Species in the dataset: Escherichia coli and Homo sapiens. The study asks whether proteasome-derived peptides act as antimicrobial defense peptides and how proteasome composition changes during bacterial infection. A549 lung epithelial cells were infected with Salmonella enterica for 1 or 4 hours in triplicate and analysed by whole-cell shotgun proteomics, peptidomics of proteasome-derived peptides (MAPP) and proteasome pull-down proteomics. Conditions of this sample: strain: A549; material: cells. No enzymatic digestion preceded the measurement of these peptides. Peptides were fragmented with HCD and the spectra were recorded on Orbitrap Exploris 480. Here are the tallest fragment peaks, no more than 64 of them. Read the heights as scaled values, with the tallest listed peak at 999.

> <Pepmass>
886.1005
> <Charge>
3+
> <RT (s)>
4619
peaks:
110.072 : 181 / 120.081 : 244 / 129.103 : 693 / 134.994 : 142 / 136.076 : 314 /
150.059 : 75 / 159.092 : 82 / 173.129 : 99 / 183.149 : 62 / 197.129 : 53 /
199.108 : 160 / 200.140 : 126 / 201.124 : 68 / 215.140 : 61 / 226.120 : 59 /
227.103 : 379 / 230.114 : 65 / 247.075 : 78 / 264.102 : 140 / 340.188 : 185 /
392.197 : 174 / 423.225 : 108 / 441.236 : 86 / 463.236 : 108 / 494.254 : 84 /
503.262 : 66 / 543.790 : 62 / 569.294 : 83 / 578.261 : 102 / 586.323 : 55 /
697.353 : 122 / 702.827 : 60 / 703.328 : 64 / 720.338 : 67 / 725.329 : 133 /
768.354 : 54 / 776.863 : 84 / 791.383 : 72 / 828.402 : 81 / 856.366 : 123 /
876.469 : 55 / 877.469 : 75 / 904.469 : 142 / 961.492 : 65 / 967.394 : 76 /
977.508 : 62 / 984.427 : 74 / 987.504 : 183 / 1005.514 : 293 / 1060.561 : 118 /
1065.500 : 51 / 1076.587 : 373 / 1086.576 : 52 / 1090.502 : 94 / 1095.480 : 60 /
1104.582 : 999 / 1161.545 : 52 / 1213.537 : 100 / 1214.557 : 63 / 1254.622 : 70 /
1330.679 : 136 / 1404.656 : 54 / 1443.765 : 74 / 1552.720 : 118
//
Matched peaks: 150.059 -> y1 +M; 264.102 -> y2 +N; 392.197 -> y3 +K; 463.236 -> y4 +A; 578.261 -> y5 +D; 725.329 -> y6 +F; 856.366 -> y7 +M; 984.427 -> y8 +Q; 1213.537 -> y10 +TQ; 1552.720 -> y13 +PEL; 776.863 -> y13 2+; 720.338 -> b6; 791.383 -> b7 +A; 904.469 -> b8 +L; 1005.514 -> b9 +T; 503.262 -> b9 2+; 1104.582 -> b10 +V; 1330.679 -> b12 +PE; 1443.765 -> b13 +L; 247.075 -> y2-NH3; 967.394 -> y8-NH3; 768.354 -> y13-NH3 2+; 987.504 -> b9-H2O; 494.254 -> b9-H2O 2+; 1086.576 -> b10-H2O; 543.790 -> b10-H2O 2+; 876.469 -> a8; 1076.587 -> a10; 173.129 -> int TV-CO; 197.129 -> int VP; 199.108 -> int PE-CO; 200.140 -> int AK; 201.124 -> int TV; 215.140 -> int LT; 227.103 -> int PE; 230.114 -> int TQ; 340.188 -> int PEL; 441.236 -> int PELT; 569.294 -> int PELTQ; 697.353 -> int PELTQQ; 120.081 -> Imm-F; 136.076 -> Imm-Y
Suggested sequence: GSQQYRALTVPELTQQMFDAKNM, 99%
Modified residues: none; Calculated mass: 2655.2785 Da; Mass error: +0.4 ppm; Share of listed intensity explained: 72%; Cleavages seen: 15 of 22; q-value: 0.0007; Neutral mass: 2655.280 Da